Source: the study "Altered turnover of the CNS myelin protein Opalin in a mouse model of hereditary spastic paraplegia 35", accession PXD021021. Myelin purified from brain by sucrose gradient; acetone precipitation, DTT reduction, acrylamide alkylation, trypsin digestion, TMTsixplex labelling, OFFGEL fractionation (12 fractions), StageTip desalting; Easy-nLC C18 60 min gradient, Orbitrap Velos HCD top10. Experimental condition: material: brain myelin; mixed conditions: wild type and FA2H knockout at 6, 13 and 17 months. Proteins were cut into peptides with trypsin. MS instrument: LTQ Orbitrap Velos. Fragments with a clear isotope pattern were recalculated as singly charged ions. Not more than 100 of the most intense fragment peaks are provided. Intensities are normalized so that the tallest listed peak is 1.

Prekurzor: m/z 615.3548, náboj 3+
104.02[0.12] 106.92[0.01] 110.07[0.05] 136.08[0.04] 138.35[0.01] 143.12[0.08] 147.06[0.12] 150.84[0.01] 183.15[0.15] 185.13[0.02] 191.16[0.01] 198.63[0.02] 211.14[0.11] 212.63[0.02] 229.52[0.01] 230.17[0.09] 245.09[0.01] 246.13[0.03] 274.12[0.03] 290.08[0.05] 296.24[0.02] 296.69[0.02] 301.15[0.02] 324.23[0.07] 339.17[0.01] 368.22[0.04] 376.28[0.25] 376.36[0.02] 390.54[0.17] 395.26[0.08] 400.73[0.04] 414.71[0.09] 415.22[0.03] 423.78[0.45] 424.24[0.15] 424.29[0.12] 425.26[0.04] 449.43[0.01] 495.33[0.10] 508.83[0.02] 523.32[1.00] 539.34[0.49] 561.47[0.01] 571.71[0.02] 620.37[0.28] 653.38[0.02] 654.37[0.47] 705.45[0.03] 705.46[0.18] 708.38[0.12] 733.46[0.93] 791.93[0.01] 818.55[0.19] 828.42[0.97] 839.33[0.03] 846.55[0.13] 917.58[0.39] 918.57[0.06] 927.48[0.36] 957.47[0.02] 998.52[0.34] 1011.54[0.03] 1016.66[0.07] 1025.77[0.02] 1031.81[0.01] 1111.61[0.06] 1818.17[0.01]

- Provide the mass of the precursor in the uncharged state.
  1843.043 Da, i.e. (m/z − 1.00728) × 3.

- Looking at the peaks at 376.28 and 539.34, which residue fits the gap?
  The two peaks differ by 163.06; this matches tyrosine (Y), residue mass 163.06.

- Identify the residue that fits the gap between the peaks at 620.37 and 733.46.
  A residue mass of 113.08, that of leucine or isoleucine (L/I), matches the observed gap of 113.09.

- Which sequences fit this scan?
  (+229.16)-GHVPLIAVC(+71.04)DYK(+229.16)
Match confidence: almost certain

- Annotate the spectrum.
  m/z 376.28: y1
m/z 539.34: y2
m/z 654.37: y3
m/z 828.42: y4
m/z 414.71: y4^2
m/z 927.48: y5
m/z 998.52: y6
m/z 1111.61: y7
m/z 212.63: b2^2
m/z 523.32: b3
m/z 620.37: b4
m/z 733.46: b5
m/z 846.55: b6
m/z 423.78: b6^2
m/z 917.58: b7
m/z 1016.66: b8
m/z 508.83: b8^2
m/z 495.33: a3
m/z 705.46: a5
m/z 818.55: a6
m/z 183.15: internal PL-CO
m/z 185.13: internal IA
m/z 211.14: internal PL
m/z 246.13: internal VC(+71.04)-CO
m/z 274.12: internal VC(+71.04)
m/z 290.08: internal C(+71.04)D
m/z 324.23: internal PLI
m/z 395.26: internal PLIA
m/z 110.07: immonium H
m/z 136.08: immonium Y
m/z 230.17: intact tag

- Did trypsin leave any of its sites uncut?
  Missed cleavages: none.